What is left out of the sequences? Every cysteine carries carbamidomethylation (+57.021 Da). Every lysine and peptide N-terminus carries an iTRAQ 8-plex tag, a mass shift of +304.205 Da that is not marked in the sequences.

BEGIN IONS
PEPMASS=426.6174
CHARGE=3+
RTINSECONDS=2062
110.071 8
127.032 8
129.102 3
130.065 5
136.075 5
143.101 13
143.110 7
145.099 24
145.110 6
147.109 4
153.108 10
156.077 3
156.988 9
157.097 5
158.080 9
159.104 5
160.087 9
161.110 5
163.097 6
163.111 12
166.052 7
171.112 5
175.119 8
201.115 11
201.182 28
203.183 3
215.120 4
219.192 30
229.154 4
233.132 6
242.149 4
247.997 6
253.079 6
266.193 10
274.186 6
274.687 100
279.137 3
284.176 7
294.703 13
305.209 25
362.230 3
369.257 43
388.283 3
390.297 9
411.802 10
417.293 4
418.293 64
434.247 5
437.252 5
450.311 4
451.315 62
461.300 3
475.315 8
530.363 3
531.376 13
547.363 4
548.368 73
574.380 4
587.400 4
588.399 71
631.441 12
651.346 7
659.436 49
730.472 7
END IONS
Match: ILGAAPK
Confidence: 99%
Could also be: none
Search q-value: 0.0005; Neutral mass: 1276.830 Da; Order not shown by the fragments: none
Interpreted peaks: 171.112 is int. LG, 242.149 is int. LGA, 274.687 is y2²⁺, 305.209 is intact tag, 390.297 is a1, 418.293 is b1, 451.315 is y1, 531.376 is b2, 548.368 is y2, 588.399 is b3, 631.441 is a4, 659.436 is b4, 730.472 is b5

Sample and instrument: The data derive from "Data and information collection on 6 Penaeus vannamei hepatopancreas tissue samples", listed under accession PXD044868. The sample originates from Penaeus vannamei. Hepatopancreas protein extraction, iTRAQ labelling of pooled subgroups (3 per group), LC-MS/MS on a Q Exactive HF. Proteins were subjected to digestion with trypsin. The instrument in this experiment was Q Exactive HF.